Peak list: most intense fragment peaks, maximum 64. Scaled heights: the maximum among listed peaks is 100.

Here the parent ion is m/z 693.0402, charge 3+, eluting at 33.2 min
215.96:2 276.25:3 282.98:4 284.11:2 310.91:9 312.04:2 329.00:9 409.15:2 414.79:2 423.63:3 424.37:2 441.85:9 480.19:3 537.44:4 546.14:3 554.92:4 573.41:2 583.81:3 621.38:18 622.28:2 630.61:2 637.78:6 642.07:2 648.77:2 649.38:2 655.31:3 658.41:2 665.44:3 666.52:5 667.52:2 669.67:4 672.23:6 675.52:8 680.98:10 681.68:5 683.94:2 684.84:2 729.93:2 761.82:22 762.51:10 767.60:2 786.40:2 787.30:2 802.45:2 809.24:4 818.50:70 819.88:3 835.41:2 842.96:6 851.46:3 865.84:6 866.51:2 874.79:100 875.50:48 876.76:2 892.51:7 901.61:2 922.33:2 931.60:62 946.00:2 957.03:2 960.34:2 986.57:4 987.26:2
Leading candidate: NTILIM(+15.99)TSNLGATALRDEK
Assignment confidence: 90%
Precursor mass error: +4.9 ppm
Backbone bonds with an ion: 5 of 18
Source protein: ATP-dependent Clp protease ATP-binding subunit ClpC (C8U37_12244, A0A2T5IC84)
Protein positions: 658-676
Identified fragments: 874.79 -> y16++, 818.50 -> y15++, 931.60 -> y17++, 761.82 -> y14++, 621.38 -> y17+++, 329.00 -> b3, 441.85 -> b4, 310.91 -> b3-H2O, 637.78 -> y12++, 554.92 -> b5

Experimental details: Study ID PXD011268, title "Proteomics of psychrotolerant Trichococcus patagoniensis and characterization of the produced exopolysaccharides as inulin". The sample was obtained from Trichococcus patagoniensis. Experimental condition: strain: DSM 18806T; material: cells; treatment: growth at 30 °C; extract: French press lysate, in-gel tryptic digest; fraction: gel slice a. Digestion protease: trypsin. How were the spectra acquired? On LTQ Orbitrap, using CID. Fragment m/z values are accurate only to about 0.5.